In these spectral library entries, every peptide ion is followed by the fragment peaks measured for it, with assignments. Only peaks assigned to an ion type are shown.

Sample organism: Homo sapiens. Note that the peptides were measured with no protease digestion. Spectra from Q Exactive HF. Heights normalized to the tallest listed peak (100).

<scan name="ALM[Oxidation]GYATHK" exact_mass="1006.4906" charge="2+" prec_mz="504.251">
<peak_mz>74.0607 84.0814 86.0970 110.0716 129.1023 130.0863 136.0756 147.1128 157.1335 185.1285 266.1609 284.1708 385.2177 456.2563 619.3240 658.3295 676.3435 759.3785 823.3711</peak_mz>
<intensity>3 26 100 15 35 9 17 13 33 14 2 7 3 5 2 3 21 21 5</intensity>
<label>"immonium T" "immonium K-17" "immonium L/I" "immonium H" "y1-18" "y1-17" "immonium Y" "y1" "a2" "b2" "y2-18" "y2" "y3" "y4" "y5" "y6-18" "y6" "y7-64" "y7"</label>
</scan>
Chance of being right: 99%

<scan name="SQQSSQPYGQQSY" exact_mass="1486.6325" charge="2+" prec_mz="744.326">
<peak_mz>136.0759 182.0816 186.0874 216.0985 269.1135 344.1567 413.1794 431.1884 446.2033 574.2606 646.2806 661.2969 842.3676</peak_mz>
<intensity>32 28 10 68 14 31 11 33 14 14 11 14 100</intensity>
<label>"immonium Y" "y1" "internal GQ" "b2" "y2" "b3" "b4-18" "b4" "internal QPYG" "internal PYGQQ" "b6" "internal PYGQQS" "y7"</label>
</scan>
Chance of being right: 99%